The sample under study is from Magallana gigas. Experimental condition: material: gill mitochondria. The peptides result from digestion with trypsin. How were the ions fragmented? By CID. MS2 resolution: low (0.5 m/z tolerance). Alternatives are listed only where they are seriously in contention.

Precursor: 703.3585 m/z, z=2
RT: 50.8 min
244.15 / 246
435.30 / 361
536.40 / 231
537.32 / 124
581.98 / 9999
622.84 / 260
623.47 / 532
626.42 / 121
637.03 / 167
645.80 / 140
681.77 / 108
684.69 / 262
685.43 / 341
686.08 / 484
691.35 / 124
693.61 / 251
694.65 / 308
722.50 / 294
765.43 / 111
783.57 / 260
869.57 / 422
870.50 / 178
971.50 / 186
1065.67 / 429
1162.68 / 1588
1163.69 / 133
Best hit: DQPPVFVSTPYR - almost certain
Calculated monoisotopic mass: 1404.7038 Da | Share of listed intensity explained: 87% | Bond coverage: 7 of 11 | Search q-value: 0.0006 | Stretches of unproven order: D1-Q2, P4-V5, P10-R12
Peak identities: [(244.15, "b2"), (435.30, "y3"), (536.40, "y4"), (581.98, "y10 2+"), (623.47, "y5"), (694.65, "precursor-H2O 2+"), (722.50, "y6"), (765.43, "b7-H2O"), (783.57, "b7"), (869.57, "y7"), (870.50, "b8"), (971.50, "b9"), (1065.67, "y9"), (1162.68, "y10"), (1163.69, "y10 isotope")]